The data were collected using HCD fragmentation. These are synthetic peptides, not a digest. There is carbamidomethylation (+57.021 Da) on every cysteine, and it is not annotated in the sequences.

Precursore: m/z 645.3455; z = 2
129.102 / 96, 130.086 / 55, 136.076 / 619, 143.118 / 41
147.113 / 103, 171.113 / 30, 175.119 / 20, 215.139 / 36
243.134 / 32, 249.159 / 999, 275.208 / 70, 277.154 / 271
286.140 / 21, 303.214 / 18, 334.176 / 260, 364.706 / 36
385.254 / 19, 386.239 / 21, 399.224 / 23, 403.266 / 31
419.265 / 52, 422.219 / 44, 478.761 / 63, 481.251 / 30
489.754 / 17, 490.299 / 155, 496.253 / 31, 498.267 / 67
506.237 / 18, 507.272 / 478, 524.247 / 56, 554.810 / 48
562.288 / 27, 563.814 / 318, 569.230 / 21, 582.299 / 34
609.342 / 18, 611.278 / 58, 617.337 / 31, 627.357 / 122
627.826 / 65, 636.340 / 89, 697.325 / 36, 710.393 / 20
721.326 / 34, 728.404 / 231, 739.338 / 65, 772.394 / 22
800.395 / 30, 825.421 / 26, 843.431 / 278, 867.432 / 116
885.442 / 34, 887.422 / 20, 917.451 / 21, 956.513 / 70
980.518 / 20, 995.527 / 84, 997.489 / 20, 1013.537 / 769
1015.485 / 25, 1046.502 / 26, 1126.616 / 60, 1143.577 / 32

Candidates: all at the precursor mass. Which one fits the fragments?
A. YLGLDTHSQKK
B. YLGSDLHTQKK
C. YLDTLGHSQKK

A

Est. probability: 0.99
Annotated peaks:
- 249.159: a2
- 1013.537: y9
- 136.076: imm Y
- 507.272: y9 2+
- 563.814: y10 2+
- 843.431: y7
- 277.154: b2
- 334.176: b3
- 728.404: y6
- 490.299: y4
- 627.357: y5
- 147.113: y1
- 129.102: y1-H2O
- 636.340: p-H2O 2+
- 995.527: y9-H2O
- 956.513: y8
- 275.208: y2
- 498.267: y9-H2O 2+
- 478.761: y8 2+
- 1126.616: y10
- 130.086: y1-NH3
- 554.810: y10-H2O 2+
- 422.219: y7 2+
- 143.118: internal LG-CO
- 364.706: y6 2+
- 1143.577: b10
- 403.266: y3
- 171.113: internal LG
- 800.395: b7
- 481.251: internal HSQK
- 562.288: b5
- 825.421: y7-H2O
- 1015.485: b9
- 399.224: internal LGLD
- 772.394: a7
- 386.239: y3-NH3
- 286.140: internal GLD
- 887.422: b8
- 710.393: y6-H2O
- 385.254: y3-H2O
- 609.342: y5-H2O